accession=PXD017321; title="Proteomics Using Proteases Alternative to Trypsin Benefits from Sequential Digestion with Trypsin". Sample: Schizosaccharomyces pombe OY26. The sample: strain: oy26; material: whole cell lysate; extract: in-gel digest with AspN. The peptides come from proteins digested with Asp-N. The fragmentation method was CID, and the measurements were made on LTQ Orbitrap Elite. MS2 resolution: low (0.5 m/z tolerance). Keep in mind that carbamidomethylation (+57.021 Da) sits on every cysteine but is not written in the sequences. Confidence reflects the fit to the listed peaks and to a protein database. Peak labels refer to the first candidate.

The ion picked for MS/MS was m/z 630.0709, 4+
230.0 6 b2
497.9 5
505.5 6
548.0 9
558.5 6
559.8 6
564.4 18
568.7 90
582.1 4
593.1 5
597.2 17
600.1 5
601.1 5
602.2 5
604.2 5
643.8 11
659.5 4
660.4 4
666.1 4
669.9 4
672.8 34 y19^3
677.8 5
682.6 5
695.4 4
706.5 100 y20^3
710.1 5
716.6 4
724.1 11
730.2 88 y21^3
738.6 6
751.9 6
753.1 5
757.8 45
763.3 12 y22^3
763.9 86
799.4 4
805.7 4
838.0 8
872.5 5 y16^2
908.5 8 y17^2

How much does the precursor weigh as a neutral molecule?
Result 2516.254 Da; calc: (m/z − 1.00728) × 4.

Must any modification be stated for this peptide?
No modifications to list.

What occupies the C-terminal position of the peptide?
The residue is lysine (K).

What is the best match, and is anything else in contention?
DNTATSIAASTMKNELNHLASTVK (very strong, 99%)

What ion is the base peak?
m/z 706.5 is assigned as y20^3, that is, the last 20 residues (TSIAASTMKNELNHLASTVK), charge 3+.

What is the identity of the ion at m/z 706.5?
Assignment for m/z 706.5: y20^3, i.e. the last 20 residues (TSIAASTMKNELNHLASTVK), charge 3+.

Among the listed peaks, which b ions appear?
b2.